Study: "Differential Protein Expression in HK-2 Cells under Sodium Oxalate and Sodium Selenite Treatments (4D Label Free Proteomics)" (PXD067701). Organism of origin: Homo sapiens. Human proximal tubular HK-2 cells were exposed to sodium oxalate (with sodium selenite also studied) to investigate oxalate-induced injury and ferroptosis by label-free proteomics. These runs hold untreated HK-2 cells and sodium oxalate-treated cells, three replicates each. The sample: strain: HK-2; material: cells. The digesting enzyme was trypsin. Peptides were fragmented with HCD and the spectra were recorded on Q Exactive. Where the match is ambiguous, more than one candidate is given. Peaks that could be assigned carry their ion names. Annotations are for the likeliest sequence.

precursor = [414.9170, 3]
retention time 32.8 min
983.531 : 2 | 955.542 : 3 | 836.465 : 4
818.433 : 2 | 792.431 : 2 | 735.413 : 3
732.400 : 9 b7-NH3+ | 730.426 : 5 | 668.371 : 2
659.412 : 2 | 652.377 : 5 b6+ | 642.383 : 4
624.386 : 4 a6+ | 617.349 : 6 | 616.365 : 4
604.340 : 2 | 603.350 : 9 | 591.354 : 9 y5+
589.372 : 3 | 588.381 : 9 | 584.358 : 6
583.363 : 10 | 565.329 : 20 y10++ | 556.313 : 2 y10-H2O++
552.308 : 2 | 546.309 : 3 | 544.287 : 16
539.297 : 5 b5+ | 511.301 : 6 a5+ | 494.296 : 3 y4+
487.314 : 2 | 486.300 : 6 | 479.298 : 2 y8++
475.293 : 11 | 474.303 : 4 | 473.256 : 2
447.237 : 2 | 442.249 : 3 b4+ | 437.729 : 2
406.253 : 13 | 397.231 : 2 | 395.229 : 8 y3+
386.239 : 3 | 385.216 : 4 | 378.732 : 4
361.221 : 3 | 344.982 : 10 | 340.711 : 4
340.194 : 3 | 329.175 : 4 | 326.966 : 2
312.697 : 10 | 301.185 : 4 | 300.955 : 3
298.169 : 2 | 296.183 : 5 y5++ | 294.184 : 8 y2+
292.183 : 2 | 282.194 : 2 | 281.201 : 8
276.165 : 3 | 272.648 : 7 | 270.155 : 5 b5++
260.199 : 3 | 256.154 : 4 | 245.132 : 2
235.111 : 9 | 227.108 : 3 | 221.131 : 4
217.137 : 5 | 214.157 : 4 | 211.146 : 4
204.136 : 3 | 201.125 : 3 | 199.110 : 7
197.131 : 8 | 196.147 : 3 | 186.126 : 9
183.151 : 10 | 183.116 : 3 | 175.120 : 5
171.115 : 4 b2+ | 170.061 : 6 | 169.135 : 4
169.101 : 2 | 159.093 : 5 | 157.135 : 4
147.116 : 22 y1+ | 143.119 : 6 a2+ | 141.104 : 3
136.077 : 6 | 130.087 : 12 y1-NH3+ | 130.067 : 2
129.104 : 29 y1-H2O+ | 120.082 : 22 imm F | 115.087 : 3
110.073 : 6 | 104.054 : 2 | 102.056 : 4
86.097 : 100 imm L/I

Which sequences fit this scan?
LGDRPIPVTFK (confident)